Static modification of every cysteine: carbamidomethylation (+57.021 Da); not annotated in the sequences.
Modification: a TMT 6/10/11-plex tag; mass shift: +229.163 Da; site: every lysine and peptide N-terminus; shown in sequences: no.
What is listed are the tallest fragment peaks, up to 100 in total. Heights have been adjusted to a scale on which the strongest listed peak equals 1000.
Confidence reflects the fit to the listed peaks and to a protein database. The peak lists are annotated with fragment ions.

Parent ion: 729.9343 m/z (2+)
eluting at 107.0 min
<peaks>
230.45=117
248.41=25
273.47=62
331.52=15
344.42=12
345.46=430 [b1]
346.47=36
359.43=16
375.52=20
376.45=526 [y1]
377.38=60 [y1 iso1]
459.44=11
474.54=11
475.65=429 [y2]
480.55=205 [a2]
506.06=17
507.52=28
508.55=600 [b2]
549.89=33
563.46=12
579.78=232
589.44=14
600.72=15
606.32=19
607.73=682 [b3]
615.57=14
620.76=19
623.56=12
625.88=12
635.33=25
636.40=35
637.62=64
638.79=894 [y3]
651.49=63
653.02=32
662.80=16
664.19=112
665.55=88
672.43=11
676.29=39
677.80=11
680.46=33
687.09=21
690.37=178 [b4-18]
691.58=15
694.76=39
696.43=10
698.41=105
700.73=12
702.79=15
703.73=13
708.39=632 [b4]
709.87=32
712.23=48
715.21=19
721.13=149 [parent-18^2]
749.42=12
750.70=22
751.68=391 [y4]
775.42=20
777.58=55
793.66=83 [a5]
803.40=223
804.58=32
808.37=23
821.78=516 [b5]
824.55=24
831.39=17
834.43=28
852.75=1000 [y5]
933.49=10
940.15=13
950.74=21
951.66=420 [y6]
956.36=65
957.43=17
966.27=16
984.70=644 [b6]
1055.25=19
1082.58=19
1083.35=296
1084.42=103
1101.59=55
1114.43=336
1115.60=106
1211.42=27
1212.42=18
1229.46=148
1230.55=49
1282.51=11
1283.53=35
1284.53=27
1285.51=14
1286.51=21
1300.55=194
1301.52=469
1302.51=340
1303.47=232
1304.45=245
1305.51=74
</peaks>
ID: DYVTLYVK
ID confidence: very high, 99%
Could also be: none
Mods: only the fixed ones; Elemental formula: C64[13C]8H113N11[15N]2O18; Calculated monoisotopic mass: 1457.8536 Da; Precursor error: +0.3 ppm; Backbone bonds with an ion: 7 of 7; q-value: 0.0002; Precursor neutral mass: 1457.854 Da

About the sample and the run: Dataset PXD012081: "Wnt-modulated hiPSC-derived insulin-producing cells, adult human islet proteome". Derived from Homo sapiens. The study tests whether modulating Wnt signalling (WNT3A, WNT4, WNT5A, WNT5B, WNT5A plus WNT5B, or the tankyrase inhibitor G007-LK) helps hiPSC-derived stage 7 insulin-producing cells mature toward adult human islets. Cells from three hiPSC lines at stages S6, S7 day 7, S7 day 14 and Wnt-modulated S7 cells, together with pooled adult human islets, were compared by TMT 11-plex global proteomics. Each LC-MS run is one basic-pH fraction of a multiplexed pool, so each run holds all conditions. The sample: run type: fraction series; material: hiPSC-derived pancreatic endocrine cells and adult pancreatic islets (mixed in TMT pool); extract: basic pH reversed-phase peptide fraction. The proteins had been digested by trypsin. Instrument: Orbitrap Fusion, CID. Fragments were measured at unit resolution, so match them within 0.5 m/z.